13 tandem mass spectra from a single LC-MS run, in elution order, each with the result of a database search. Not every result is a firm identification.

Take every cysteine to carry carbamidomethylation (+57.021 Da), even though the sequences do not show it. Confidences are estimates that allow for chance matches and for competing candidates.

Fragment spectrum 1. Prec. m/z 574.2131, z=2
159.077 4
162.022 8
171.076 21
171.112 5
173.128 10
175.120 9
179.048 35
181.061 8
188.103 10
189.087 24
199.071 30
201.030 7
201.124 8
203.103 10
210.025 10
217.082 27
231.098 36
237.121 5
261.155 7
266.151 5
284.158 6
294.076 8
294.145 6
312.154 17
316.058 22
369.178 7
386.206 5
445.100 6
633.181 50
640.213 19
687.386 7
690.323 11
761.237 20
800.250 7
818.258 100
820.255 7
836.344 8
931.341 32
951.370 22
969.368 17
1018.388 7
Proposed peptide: ESLGQSTEDC with a sodium ion in place of a proton (+21.982 Da) (unlocalised), probability 0.90
Assignments: 179.048 (y1), 316.058 (y2), 445.100 (y3), 633.181 (y5), 761.237 (y6), 818.258 (y7), 931.341 (y8), 217.082 (b2), 969.368 (b9), 800.250 (y7-H2O), 199.071 (b2-H2O), 312.154 (b3-H2O), 369.178 (b4-H2O), 951.370 (b9-H2O), 189.087 (a2), 171.112 (int LG), 173.128 (int SL-CO), 201.124 (int SL), 203.103 (int TE-CO), 231.098 (int TE), 386.206 (int SLGQ)

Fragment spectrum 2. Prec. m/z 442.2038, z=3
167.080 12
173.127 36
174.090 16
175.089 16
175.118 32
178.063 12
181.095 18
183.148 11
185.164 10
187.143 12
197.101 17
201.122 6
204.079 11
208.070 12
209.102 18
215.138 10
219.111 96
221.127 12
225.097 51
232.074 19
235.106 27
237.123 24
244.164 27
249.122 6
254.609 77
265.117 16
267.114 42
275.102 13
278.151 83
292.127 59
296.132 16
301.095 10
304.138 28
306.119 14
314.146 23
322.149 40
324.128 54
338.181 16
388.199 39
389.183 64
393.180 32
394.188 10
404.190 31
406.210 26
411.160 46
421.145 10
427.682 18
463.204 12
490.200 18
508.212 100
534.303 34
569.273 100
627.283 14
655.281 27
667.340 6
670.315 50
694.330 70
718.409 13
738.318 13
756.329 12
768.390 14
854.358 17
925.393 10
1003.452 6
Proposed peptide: PSHADFTYQMK, probability 0.99
Assignments: 278.151 (y2), 406.210 (y3), 569.273 (y4), 670.315 (y5), 1003.452 (y8), 322.149 (b3), 508.212 (b5), 254.609 (b5²⁺), 655.281 (b6), 756.329 (b7), 388.199 (y3-H2O), 389.183 (y3-NH3), 167.080 (b2-H2O), 304.138 (b3-H2O), 490.200 (b5-H2O), 738.318 (b7-H2O), 627.283 (a6), 296.132 (int SHA), 324.128 (int HAD), 411.160 (int SHAD)

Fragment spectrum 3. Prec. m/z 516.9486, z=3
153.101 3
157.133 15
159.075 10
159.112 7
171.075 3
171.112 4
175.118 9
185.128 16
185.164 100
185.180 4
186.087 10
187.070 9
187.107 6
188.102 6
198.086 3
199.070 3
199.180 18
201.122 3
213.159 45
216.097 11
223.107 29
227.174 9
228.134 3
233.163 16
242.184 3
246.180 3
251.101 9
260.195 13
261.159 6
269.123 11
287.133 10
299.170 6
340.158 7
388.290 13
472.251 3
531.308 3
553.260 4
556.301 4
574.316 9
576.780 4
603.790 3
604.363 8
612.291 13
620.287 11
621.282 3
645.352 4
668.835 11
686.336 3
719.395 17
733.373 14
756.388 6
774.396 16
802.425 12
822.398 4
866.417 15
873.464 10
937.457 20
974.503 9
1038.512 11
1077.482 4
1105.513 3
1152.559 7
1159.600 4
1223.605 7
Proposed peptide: ILVANTAM[Oxidation]DTDK[Methyl]VK, probability 0.60 or ILVANTAM[Oxidation]DTDKVK[Methyl], probability 0.20 or none of these, probability 0.20
The fragments leave the site open.
Assignments (best match): 246.180 (y2), 388.290 (y3), 604.363 (y5), 719.395 (y6), 866.417 (y7), 937.457 (y8), 1038.512 (y9), 1152.559 (y10), 576.780 (y10²⁺), 1223.605 (y11), 612.291 (y11²⁺), 227.174 (b2), 802.425 (y7-CH4SO), 873.464 (y8-CH4SO), 603.790 (y11-NH3²⁺), 199.180 (a2), 269.123 (int ANT-H2O), 287.133 (int ANT)

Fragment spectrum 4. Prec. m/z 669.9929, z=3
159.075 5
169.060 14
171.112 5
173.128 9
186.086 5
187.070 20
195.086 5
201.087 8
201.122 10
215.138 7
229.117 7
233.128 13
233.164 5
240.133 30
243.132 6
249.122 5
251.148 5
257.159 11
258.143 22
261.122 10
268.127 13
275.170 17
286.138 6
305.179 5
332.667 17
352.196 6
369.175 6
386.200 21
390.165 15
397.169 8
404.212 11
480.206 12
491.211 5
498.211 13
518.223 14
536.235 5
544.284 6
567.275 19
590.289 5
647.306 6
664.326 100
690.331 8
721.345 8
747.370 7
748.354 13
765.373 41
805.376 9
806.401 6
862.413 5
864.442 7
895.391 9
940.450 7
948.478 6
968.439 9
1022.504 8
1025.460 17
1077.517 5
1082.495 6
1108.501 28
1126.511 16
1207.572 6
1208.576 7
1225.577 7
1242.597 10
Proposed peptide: unassigned

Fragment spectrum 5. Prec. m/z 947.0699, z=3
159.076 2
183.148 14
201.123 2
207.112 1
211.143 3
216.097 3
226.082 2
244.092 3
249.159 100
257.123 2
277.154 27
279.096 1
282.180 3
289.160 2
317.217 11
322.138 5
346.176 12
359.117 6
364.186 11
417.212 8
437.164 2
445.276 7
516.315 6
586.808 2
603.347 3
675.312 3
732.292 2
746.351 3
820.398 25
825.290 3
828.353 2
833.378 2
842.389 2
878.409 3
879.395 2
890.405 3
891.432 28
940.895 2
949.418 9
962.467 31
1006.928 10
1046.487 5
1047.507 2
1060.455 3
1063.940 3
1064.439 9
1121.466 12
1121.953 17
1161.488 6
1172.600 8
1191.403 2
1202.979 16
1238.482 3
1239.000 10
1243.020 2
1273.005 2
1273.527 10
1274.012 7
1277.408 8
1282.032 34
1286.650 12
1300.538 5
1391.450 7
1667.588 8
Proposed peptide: YISAYDDDQNCADGGPIAAGCSAQGLK with a sodium ion in place of a proton (+21.982 Da); the site is not settled, probability 0.90
Assignments: 317.217 (y3), 445.276 (y4), 516.315 (y5), 603.347 (y6), 820.398 (y8), 891.432 (y9), 962.467 (y10), 1172.600 (y12), 586.808 (y12²⁺), 1286.650 (y14), 1063.940 (y21²⁺), 1121.466 (y22²⁺), 1202.979 (y23²⁺), 1282.032 (y25²⁺), 277.154 (b2), 364.186 (b3), 828.353 (b7), 1667.588 (b15), 746.351 (y7-NH3), 1273.005 (y25-H2O²⁺), 1273.527 (y25-NH3²⁺), 346.176 (b3-H2O), 417.212 (b4-H2O), 249.159 (a2), 159.076 (int SA), 183.148 (int PI-CO), 201.123 (int IS), 211.143 (int PI), 244.092 (int ADG), 257.123 (int AQG), 279.096 (int YD), 282.180 (int PIA), 322.138 (int SAY), 437.164 (int SAYD)

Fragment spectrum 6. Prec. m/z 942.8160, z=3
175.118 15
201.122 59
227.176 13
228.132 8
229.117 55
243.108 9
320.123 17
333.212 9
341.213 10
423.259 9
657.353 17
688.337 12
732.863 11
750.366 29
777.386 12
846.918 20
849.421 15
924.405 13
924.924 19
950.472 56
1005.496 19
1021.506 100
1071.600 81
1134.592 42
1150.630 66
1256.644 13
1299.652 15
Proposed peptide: VESADTFVRPIYAGNAIATVQSSDSVK isolated at M+1, probability 0.65 or VESADTFVRPIYAGN[Deamidated]AIATVQSSDSVK, probability 0.20
Deamidation and a 13C precursor both add about 1 Da.
Assignments (best match): 333.212 (y3), 750.366 (y7), 849.421 (y8), 950.472 (y9), 1021.506 (y10), 1134.592 (y11), 229.117 (b2), 1005.496 (b9), 201.122 (a2), 228.132 (int VQ), 243.108 (int AGN)

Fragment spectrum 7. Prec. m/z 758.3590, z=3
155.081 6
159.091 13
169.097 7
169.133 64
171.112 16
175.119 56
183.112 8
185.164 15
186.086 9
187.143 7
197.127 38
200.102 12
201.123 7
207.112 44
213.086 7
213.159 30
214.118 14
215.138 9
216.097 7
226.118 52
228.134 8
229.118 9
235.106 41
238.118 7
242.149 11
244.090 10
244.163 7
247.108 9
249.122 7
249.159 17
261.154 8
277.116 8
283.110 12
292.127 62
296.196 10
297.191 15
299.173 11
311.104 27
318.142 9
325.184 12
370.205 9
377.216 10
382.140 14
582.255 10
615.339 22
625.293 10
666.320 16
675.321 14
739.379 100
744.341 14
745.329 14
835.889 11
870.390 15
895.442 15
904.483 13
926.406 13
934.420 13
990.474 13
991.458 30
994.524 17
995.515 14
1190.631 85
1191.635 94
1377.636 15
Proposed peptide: YAGIQAYQGAMQHLDSYAER isolated at M+1, probability 0.80 or none of these, probability 0.20
Assignments: 175.119 (y1), 625.293 (y5), 990.474 (y8), 1377.636 (y12), 870.390 (y15²⁺), 934.420 (y16²⁺), 235.106 (b2), 292.127 (b3), 895.442 (b8), 744.341 (y13-H2O²⁺), 207.112 (a2), 242.149 (int AGI), 299.173 (int GIQ), 370.205 (int AGIQ)

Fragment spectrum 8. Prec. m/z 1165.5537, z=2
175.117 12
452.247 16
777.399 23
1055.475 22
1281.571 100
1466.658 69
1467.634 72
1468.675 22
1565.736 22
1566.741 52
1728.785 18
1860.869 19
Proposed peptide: EVGALMYVGQPEYDAGFAAGQR isolated at M+1, probability 0.90
Assignments: 175.117 (y1), 777.399 (y8), 1055.475 (y10), 1281.571 (y12), 1466.658 (y14), 1565.736 (y15), 1728.785 (y16), 452.247 (b5-H2O), 1566.741 (y15+i)

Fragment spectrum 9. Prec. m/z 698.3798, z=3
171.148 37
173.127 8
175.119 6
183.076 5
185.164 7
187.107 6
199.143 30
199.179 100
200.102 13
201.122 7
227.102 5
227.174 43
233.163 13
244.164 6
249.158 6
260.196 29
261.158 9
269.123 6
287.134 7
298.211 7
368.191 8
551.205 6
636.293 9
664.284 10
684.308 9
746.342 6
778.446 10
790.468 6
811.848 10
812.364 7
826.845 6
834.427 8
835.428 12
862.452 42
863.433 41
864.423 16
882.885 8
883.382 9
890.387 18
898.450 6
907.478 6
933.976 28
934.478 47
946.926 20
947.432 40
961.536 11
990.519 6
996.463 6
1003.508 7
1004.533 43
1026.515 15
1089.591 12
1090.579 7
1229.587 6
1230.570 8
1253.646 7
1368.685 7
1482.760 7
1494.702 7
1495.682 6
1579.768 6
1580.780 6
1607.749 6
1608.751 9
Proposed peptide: IIAQSVLDVQPEGNYAIIK plus a sodium ion in place of a proton (+21.982 Da), site not determined, probability 0.90
Assignments: 260.196 (y2), 778.446 (y7), 907.478 (y8), 1004.533 (y9), 1368.685 (y12), 834.427 (y15²⁺), 898.450 (y16²⁺), 933.976 (y17²⁺), 990.519 (y18²⁺), 227.174 (b2), 298.211 (b3), 862.452 (b8), 961.536 (b9), 1089.591 (b10), 199.179 (a2), 269.123 (int AQS-H2O), 287.134 (int AQS), 934.478 (y17²⁺+i)

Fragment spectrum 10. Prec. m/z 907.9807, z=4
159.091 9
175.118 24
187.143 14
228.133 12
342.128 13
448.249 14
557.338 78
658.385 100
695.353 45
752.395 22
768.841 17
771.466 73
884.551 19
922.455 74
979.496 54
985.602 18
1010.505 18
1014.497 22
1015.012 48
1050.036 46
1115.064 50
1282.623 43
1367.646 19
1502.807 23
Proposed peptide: LASEERPGAVHIELPEDIAAEETNATLLTPSVVR isolated at M+1, probability 0.85 or none of these, probability 0.15
Assignments: 175.118 (y1), 557.338 (y5), 658.385 (y6), 771.466 (y7), 884.551 (y8), 985.602 (y9), 1015.012 (y19²⁺), 695.353 (b13²⁺), 922.455 (b17²⁺), 1050.036 (b20²⁺), 228.133 (int GAV), 342.128 (int PED)

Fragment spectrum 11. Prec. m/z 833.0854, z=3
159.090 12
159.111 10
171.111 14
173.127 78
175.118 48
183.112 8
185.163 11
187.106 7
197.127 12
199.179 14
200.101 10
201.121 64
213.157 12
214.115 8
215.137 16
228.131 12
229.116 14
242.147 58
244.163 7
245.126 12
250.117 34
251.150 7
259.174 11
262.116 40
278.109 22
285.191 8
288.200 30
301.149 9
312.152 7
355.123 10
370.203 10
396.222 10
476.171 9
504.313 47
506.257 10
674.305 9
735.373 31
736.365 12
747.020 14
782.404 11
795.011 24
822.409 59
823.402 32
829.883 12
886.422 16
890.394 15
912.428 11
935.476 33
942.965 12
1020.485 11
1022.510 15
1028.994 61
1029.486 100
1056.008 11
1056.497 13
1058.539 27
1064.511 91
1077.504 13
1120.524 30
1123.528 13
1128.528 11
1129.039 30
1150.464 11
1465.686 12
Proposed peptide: AGLQAGDIISEINGNSLSGFNELR + a sodium ion in place of a proton (+21.982 Da) (site open), probability 0.90
Assignments: 175.118 (y1), 288.200 (y2), 735.373 (y6), 822.409 (y7), 935.476 (y8), 1022.510 (y9), 829.883 (y15²⁺), 886.422 (y16²⁺), 942.965 (y17²⁺), 1028.994 (y19²⁺), 1064.511 (y20²⁺), 1128.528 (y21²⁺), 242.147 (b3), 370.203 (b4), 1077.504 (b11), 1020.485 (y19-NH3²⁺), 1056.008 (y20-NH3²⁺), 1129.039 (y21²⁺+i)

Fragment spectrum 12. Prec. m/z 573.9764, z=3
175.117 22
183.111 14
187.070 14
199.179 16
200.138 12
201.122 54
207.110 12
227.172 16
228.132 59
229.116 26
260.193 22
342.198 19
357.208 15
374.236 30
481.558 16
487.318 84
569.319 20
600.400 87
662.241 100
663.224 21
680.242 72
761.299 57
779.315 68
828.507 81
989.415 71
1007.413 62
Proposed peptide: EGVQEDVIDILLNLK with a sodium ion in place of a proton (+21.982 Da); the site is not settled, probability 0.90
Assignments: 260.193 (y2), 374.236 (y3), 487.318 (y4), 600.400 (y5), 828.507 (y7), 187.070 (b2), 680.242 (b6), 779.315 (b7), 1007.413 (b9), 357.208 (y3-NH3), 662.241 (b6-H2O), 663.224 (b6-NH3), 761.299 (b7-H2O), 989.415 (b9-H2O), 199.179 (int IL-CO), 200.138 (int VQ-CO), 201.122 (int ID-CO), 227.172 (int IL), 228.132 (int VQ), 229.116 (int ID), 342.198 (int IDI)

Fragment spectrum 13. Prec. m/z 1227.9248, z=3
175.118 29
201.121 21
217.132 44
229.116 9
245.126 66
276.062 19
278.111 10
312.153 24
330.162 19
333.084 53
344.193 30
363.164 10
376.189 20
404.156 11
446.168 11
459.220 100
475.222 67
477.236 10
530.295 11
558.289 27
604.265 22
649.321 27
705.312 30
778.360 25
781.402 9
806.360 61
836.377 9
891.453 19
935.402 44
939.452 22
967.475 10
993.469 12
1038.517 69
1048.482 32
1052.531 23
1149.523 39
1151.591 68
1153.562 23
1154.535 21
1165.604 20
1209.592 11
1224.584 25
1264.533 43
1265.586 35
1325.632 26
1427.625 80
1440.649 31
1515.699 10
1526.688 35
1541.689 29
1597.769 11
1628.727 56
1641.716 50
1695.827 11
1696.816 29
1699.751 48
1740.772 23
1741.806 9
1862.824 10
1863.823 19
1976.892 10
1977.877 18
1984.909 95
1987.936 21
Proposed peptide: VPLDNLEWALICDGVPFVDVYDTLETTEGQDR isolated at M+2, probability 0.99
Assignments: 175.118 (y1), 475.222 (y4), 604.265 (y5), 705.312 (y6), 806.360 (y7), 935.402 (y8), 1048.482 (y9), 1149.523 (y10), 1264.533 (y11), 1427.625 (y12), 1526.688 (y13), 1641.716 (y14), 1740.772 (y15), 1984.909 (y17), 781.402 (b7), 967.475 (b8), 1038.517 (b9), 1151.591 (b10), 1695.827 (b15), 201.121 (int LD-CO), 217.132 (int PF-CO), 229.116 (int LD), 245.126 (int PF), 276.062 (int CD), 312.153 (int DTL-H2O), 330.162 (int DTL), 333.084 (int CDG), 344.193 (int VPF), 446.168 (int ICDG), 459.220 (int PFVD), 558.289 (int PFVDV), 1696.816 (b15+i)

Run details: For digestion, trypsin was used. Data acquired on Q Exactive.